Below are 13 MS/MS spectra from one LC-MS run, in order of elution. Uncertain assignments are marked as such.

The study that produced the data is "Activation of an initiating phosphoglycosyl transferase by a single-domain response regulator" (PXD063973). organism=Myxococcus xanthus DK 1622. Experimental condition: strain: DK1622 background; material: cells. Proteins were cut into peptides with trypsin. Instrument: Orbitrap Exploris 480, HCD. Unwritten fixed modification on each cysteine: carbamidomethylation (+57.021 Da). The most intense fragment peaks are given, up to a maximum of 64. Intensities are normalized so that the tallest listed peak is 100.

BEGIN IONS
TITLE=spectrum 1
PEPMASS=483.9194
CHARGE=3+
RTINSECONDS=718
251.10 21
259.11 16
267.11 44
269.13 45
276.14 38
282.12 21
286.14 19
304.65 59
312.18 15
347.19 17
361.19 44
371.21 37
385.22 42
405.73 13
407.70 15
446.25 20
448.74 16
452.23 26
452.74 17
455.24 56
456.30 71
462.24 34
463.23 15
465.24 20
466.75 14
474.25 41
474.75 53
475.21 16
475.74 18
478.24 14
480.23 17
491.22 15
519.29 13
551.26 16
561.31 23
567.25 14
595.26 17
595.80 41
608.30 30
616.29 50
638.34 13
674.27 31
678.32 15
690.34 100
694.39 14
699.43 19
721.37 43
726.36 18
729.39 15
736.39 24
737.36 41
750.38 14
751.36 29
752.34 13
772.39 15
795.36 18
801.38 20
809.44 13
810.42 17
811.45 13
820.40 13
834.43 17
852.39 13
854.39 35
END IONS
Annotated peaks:
mz,ion
616.29,y6
729.39,y7 +L
269.13,b4^2
608.30,b5 +A
304.65,b5^2
721.37,b6 +L
361.19,b6^2
446.25,b8^2 +LG
448.74,y9-NH3^2
478.24,parent-NH3^3
Peptide candidates:
* RQHDALLGAEDPK, probability 0.50
Observed mass: 1448.736 Da

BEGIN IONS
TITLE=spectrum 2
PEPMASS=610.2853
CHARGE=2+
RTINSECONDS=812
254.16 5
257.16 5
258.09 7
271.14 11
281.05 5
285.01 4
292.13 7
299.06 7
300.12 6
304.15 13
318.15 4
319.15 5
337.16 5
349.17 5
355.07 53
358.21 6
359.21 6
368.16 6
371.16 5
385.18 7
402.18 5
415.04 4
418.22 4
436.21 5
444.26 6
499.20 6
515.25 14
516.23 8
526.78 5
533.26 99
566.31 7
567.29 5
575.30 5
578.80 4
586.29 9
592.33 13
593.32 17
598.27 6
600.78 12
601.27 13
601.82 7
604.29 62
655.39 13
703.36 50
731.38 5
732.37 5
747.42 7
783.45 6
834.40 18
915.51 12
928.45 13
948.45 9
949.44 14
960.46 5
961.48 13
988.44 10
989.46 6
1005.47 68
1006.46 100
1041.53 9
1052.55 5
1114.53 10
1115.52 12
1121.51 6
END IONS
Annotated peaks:
mz,ion
349.17,y3 +DSK
533.26,y5 +PS
604.29,y6 +A
703.36,y7 +V
834.40,y8 +M
949.44,y9 +N[Deamidated]
1006.46,y10 +G
271.14,b3 +NVG
515.25,y5-H2O
516.23,y5-NH3
586.29,y6-H2O
988.44,y10-H2O
368.16,b4-H2O
499.20,b5-H2O
598.27,b6-H2O
300.12,internal PSD
371.16,internal APSD
Peptide candidates:
* NVGN[Deamidated]MVAPSDSK, probability 0.55
* N[Deamidated]VGNMVAPSDSK, probability 0.25
* NVGNMVAPSDSK isolated at M+1, probability 0.15
Observed mass: 1218.556 Da

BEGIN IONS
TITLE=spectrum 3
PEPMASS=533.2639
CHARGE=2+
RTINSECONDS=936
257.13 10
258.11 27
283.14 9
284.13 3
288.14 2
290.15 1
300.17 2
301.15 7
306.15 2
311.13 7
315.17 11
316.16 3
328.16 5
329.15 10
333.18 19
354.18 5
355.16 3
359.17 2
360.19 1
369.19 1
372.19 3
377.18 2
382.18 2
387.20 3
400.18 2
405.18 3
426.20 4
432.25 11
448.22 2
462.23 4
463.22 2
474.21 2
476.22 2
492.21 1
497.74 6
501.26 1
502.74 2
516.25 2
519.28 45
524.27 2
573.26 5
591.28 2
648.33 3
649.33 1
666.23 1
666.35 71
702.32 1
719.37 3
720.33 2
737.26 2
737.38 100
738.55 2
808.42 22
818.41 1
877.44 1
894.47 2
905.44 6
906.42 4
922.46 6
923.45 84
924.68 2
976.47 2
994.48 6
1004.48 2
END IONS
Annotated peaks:
mz,ion
333.18,y3 +EGK
432.25,y4 +V
519.28,y5 +S
666.35,y6 +F
737.38,y7 +A
369.19,y7^2
808.42,y8 +A
923.45,y9 +N[Deamidated]
462.23,y9^2
994.48,y10 +A
497.74,y10^2
258.11,b3 +AAN[Deamidated]
329.15,b4 +A
400.18,b5 +A
315.17,y3-H2O
648.33,y6-H2O
719.37,y7-H2O
360.19,y7-H2O^2
905.44,y9-H2O
906.42,y9-NH3
976.47,y10-H2O
311.13,b4-H2O
382.18,b5-H2O
301.15,a4
372.19,a5
288.14,internal AFS-H2O
290.15,internal AAF
306.15,internal AFS
377.18,internal AAFS
405.18,internal N[Deamidated]AAF
463.22,internal FSVE
Peptide candidates:
* AAN[Deamidated]AAFSVEGK, probability 0.99
Matched intensity: 84%
Bond coverage: 8 of 10
Observed mass: 1064.513 Da

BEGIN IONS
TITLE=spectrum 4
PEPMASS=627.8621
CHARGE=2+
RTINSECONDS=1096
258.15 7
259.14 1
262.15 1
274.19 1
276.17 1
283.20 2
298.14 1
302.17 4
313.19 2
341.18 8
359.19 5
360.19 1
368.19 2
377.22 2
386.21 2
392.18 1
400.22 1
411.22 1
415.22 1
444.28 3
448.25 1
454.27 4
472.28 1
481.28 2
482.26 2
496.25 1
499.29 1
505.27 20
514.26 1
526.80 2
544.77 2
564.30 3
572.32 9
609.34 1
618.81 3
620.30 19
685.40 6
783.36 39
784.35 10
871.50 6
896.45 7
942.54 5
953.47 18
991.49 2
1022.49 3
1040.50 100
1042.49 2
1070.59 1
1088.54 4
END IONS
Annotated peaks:
mz,ion
572.32,y5
685.40,y6 +I
871.50,y8 +SV
942.54,y9 +A
1070.59,y10 +Q
313.19,b3 +LAQ
526.80,y10-H2O^2
Peptide candidates:
* LAQASVIPTAQR, probability 0.75
* VGGVSGIIGRPDK, probability 0.10
The fragments do not clearly separate these candidates.
Observed mass: 1253.710 Da

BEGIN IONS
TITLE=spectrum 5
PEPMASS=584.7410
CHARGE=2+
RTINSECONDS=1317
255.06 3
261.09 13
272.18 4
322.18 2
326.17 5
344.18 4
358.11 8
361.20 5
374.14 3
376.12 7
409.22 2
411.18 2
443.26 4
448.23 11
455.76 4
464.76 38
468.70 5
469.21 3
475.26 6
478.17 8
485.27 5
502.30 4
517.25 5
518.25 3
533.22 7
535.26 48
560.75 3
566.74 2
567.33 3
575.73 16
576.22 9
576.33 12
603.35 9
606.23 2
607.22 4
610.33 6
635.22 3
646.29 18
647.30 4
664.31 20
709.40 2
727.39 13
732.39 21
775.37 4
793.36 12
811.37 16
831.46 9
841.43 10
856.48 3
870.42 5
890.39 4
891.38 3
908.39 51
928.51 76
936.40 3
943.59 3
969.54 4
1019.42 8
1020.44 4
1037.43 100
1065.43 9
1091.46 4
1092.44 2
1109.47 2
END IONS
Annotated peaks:
mz,ion
361.20,y2 +WR
448.23,y3 +S
535.26,y4 +S
664.31,y5 +E
811.37,y6 +F
908.39,y7 +D[Dehydrated]
1037.43,y8 +E
261.09,b2 +ME
358.11,b3 +D[Dehydrated]
344.18,y2-NH3
517.25,y4-H2O
646.29,y5-H2O
793.36,y6-H2O
1019.42,y8-H2O
575.73,parent-H2O^2
374.14,internal ED[Dehydrated]F
Peptide candidates:
* MED[Dehydrated]FESSWR, probability 0.90
Matched intensity: 49%
Bond coverage: 7 of 8
Observed mass: 1167.467 Da

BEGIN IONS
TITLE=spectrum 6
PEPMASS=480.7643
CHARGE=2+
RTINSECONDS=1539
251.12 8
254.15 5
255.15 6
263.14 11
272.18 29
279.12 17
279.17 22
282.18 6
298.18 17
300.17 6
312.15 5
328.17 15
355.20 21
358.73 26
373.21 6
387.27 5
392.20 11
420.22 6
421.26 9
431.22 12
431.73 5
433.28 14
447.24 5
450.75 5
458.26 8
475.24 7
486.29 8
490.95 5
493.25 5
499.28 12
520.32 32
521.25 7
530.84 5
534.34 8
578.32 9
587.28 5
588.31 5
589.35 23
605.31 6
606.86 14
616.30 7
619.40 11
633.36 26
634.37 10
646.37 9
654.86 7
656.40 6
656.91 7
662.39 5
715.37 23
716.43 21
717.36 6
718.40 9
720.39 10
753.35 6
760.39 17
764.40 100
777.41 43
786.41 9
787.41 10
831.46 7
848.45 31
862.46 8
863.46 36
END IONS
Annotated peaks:
mz,ion
373.21,y3 +EPK
486.29,y4 +L
633.36,y5 +F
764.40,y6 +M
863.46,y7 +V
328.17,b3 +PVM
475.24,b4 +F
717.36,b6 +LE
355.20,y3-H2O
300.17,a3
447.24,a4
392.20,internal MFL
521.25,internal MFLE
Peptide candidates:
* PVMFLEPK, probability 0.99
Matched intensity: 30%
Bond coverage: 6 of 7
Observed mass: 959.514 Da

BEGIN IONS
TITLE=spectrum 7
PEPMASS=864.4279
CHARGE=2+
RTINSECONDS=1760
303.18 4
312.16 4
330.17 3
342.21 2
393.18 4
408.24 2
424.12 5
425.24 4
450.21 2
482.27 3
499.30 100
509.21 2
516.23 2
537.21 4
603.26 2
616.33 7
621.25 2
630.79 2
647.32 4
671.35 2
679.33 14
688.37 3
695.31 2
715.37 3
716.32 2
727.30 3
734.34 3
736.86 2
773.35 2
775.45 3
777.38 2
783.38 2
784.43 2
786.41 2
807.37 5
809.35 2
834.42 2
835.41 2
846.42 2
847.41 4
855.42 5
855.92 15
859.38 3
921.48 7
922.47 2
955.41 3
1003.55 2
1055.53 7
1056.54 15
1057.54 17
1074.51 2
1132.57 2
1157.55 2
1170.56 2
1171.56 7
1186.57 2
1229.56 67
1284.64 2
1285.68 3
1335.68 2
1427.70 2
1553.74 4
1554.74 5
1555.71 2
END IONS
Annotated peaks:
mz,ion
303.18,y2 +QR
499.30,y4 +PV
671.35,y6 +GD
784.43,y7 +L
921.48,y8 +H
1335.68,y11 +VWE
736.86,y12^2 +D[Cation:Na]
393.18,b4
807.37,b7 +VWE
1229.56,b11
1553.74,b14 +PVQ
777.38,b14^2
482.27,y4-NH3
855.42,parent-H2O^2
855.92,parent-NH3^2
312.16,internal DPV
1554.74,b14 iso1
Peptide candidates:
* ALADVWEHLGDPVQR plus a sodium ion in place of a proton (+21.982 Da), site not determined, probability 0.90
Observed mass: 1726.841 Da

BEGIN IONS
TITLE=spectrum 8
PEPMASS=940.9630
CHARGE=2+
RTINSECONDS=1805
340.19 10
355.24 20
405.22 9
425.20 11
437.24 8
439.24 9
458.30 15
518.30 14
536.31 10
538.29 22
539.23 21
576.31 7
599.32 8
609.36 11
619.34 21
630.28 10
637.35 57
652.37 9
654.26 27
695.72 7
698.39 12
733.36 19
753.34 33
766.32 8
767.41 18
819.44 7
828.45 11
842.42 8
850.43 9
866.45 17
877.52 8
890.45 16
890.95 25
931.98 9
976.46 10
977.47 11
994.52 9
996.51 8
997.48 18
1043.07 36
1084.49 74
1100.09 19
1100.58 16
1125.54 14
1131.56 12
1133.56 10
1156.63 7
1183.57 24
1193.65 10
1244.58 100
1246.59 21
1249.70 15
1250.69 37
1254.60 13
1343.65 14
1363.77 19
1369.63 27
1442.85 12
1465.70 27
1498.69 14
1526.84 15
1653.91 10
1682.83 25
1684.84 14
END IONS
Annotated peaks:
mz,ion
766.32,y7
976.46,y9 +PL
1244.58,y12 +PGN
1343.65,y13 +V
1682.83,y16 +PEL
890.45,y17^2 +P
425.20,b4
538.29,b5 +L
637.35,b6 +V
619.34,b6-H2O
609.36,a6
340.19,internal PEL
536.31,internal PPELV
890.95,y17^2 iso1
Peptide candidates:
* TPPELVPGNPLHYASGMT, probability 0.90
Matched intensity: 29%
Bond coverage: 7 of 17
Observed mass: 1879.911 Da

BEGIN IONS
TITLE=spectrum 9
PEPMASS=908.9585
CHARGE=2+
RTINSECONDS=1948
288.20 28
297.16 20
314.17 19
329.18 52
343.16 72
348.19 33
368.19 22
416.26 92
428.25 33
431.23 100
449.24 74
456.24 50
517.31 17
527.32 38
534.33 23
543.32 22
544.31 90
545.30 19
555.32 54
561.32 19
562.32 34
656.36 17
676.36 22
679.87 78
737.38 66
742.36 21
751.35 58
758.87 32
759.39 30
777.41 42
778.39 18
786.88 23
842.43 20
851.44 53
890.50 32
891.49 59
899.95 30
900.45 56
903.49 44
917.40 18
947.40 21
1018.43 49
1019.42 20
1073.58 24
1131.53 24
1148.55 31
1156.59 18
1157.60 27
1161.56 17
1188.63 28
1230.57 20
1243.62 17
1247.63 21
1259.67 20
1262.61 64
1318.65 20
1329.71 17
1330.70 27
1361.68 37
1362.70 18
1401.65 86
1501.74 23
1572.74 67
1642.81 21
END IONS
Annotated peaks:
mz,ion
1161.56,y11
1262.61,y12 +T
1361.68,y13 +V
343.16,b4
456.24,b5 +L
555.32,b6 +V
656.36,b7 +T
842.43,b9 +DA
1156.59,b12 +DKA
1243.62,b13 +S
751.35,b15^2 +EE
1572.74,b16 +A
786.88,b16^2
742.36,b15-H2O^2
428.25,a5
527.32,a6
899.95,parent-H2O^2
900.45,parent-NH3^2
314.17,internal EAL
Peptide candidates:
* GGIDLVTDADKASEEALL, probability 0.99
Matched intensity: 30%
Bond coverage: 9 of 17
Observed mass: 1815.902 Da

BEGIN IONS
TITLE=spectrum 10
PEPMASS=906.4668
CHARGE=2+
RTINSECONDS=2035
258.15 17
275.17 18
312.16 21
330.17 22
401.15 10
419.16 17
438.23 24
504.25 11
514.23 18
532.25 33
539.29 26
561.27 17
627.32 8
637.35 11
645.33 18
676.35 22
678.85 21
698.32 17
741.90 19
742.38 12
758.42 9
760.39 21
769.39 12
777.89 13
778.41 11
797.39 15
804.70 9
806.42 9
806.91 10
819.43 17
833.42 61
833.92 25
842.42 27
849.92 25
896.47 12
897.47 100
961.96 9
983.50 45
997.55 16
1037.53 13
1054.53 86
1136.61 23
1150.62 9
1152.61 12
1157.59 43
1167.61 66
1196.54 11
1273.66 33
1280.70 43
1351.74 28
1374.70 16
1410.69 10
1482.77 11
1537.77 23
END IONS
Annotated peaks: none made
Peptide candidates: no peptide assigned
Observed mass: 1810.919 Da

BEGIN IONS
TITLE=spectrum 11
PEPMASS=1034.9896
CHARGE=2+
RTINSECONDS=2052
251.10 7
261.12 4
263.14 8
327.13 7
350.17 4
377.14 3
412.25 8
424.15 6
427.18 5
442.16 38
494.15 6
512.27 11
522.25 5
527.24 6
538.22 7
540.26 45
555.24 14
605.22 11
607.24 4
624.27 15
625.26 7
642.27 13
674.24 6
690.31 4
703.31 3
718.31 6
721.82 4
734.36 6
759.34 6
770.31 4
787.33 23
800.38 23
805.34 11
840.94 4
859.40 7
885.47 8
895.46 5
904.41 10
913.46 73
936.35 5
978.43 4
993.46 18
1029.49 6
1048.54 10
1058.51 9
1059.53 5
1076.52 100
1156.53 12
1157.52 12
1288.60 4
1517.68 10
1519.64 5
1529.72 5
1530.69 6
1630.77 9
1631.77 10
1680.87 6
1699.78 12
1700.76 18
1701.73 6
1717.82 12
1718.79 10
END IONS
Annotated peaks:
mz,ion
993.46,y9
1156.53,y10 +Y
1529.72,y13 +PYI
427.18,b4
540.26,b5 +L
800.38,b7 +PY
913.46,b8 +I
1076.52,b9 +Y
1288.60,b11 +PD
1517.68,b13 +ND
759.34,b13^2
1630.77,b14 +L
1717.82,b15 +S
859.40,b15^2
522.25,b5-H2O
895.46,b8-H2O
1058.51,b9-H2O
1699.78,b15-H2O
1700.76,b15-NH3
512.27,a5
885.47,a8
1048.54,a9
251.10,internal SY
261.12,internal PY
263.14,internal YV
327.13,internal PDN
350.17,internal SYV
442.16,internal PDND
555.24,internal PDNDL
642.27,internal PDNDLS
1157.52,y10 iso1
1631.77,b14 iso1
Peptide candidates:
* HTMGLPYIYPDNDLSYVA, probability 0.99
Matched intensity: 72%
Bond coverage: 9 of 17
Observed mass: 2067.965 Da

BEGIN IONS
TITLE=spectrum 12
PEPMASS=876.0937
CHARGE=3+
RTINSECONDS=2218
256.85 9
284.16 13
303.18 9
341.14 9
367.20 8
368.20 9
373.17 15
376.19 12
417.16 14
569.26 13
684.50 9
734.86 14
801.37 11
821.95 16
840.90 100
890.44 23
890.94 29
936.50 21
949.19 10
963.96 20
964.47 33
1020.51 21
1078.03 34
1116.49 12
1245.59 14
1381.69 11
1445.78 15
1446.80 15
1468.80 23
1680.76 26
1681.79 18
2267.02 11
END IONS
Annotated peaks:
mz,ion
1381.69,y12
734.86,y13^2 +S
1680.76,y15 +PD
840.90,y15^2
890.44,y16^2 +V
963.96,y17^2 +F
1020.51,y18^2 +L
1078.03,y19^2 +D
373.17,b4
1245.59,b12
569.26,b6-H2O
376.19,internal DLF
417.16,internal SDVD
890.94,y16^2 iso1
Peptide candidates:
* GISDVDLFVPDSPFVFGEADRESK, probability 0.90
Matched intensity: 58%
Bond coverage: 8 of 23
Observed mass: 2625.259 Da

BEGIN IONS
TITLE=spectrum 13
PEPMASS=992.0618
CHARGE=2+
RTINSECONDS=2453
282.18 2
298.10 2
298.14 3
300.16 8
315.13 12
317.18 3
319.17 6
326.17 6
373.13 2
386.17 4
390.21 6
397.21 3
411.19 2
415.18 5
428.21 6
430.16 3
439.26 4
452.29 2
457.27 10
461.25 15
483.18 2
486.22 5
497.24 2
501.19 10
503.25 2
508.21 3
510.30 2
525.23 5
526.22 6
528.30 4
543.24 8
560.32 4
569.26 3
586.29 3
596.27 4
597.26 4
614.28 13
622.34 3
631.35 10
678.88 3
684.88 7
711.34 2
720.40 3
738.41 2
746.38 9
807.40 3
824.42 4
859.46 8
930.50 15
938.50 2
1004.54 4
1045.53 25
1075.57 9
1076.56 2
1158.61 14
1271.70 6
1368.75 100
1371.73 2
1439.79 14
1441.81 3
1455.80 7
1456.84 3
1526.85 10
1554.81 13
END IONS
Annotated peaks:
mz,ion
457.27,y4
528.30,y5 +A
1004.54,b10
1075.57,b11 +A
622.34,b13^2 +PA
678.88,b14^2 +L
1526.85,b16 +VA
439.26,y4-H2O
510.30,y5-H2O
Peptide candidates:
* HPAVGGLCLVAPALVAPEVL, probability 0.90
Matched intensity: 10%
Bond coverage: 6 of 19
Observed mass: 1982.109 Da